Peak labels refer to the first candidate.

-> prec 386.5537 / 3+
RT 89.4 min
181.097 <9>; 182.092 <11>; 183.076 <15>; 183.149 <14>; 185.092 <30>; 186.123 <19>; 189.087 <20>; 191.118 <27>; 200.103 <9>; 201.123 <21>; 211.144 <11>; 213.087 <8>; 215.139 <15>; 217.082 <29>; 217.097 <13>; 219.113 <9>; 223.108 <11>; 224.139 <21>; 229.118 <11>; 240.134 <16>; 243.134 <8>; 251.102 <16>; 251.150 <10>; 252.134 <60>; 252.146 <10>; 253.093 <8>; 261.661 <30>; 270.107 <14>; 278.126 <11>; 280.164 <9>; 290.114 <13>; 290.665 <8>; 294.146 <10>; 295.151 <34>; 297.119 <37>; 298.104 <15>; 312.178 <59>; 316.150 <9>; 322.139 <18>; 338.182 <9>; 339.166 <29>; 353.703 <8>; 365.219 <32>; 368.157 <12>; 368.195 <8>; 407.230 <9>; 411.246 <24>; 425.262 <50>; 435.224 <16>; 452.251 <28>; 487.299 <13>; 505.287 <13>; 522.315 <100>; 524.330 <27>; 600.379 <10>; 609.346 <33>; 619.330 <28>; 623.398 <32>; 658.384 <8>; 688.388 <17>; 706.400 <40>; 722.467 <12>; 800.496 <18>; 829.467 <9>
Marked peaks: y2 +HR = 312.178, y3 +L = 425.262, y4 +P = 522.315, y4^2+ = 261.661, y5 +S = 609.346, y6 +P = 706.400, y6^2+ = 353.703, b4 = 339.166, b5 +L = 452.251, y2-17 = 295.151, y4-17 = 505.287, y6-18 = 688.388, b3-17 = 251.102, b4-17 = 322.139, b5-17 = 435.224, a3 = 240.134
Match: N[-17.0265]VAALPSPLHR
Assignment confidence: 70%
Neutral mass: 1156.639 Da

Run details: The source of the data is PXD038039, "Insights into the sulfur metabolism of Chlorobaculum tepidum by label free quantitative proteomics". The sample was prepared from Chlorobaculum tepidum TLS. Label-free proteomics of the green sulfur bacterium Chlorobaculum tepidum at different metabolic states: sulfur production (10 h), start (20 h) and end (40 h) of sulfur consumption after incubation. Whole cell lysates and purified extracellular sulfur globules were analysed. Sample details: material: whole cell lysate; time: 40 hours post incubation. Proteolysis was carried out with trypsin. Spectra were acquired by HCD fragmentation.